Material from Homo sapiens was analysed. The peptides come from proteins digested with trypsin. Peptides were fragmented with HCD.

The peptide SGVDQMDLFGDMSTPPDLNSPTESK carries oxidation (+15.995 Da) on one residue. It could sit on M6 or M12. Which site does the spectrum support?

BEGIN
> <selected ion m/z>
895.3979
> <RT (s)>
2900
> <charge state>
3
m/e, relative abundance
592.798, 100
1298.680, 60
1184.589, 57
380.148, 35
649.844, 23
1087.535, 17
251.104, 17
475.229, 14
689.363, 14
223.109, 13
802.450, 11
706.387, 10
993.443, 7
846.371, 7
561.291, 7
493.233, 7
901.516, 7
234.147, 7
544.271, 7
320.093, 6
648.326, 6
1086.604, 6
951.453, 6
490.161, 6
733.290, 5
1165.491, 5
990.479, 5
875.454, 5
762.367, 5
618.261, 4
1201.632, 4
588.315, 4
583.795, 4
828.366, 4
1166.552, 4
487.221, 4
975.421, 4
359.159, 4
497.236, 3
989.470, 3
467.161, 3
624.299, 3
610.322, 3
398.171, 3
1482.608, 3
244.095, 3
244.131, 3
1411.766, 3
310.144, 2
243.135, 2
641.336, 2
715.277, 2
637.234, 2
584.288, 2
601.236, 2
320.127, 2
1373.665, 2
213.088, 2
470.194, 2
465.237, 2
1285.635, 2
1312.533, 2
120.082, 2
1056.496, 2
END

The residue carrying it is M12: SGVDQMDLFGDM[+15.9949]STPPDLNSPTESK. A fit to b7 at 733.290, b8 at 846.371 and b9 at 993.443 is obtained with M12 and not with M6.

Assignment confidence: high, 99%
Ions assigned:
120.082	imm. F
213.088	int PD
234.147	y2
244.095	int DQ
244.131	b3
310.144	int PPD
320.093	int GDM[+15.9949]
320.127	int FGD
359.159	b4
467.161	int FGDM[+15.9949]
470.194	b5-NH3
487.221	b5
490.161	int DQMD
544.271	y10++
561.291	y5
583.795	y11-H2O++
584.288	y11-NH3++
592.798	y11++
601.236	b6-NH3
618.261	b6
648.326	y6
715.277	b7-H2O
733.290	b7
762.367	y7
828.366	b8-H2O
846.371	b8
875.454	y8
990.479	y9
993.443	b9
1087.535	y10
1165.491	b11
1184.589	y11
1285.635	y12
1312.533	b12
1482.608	b14-H2O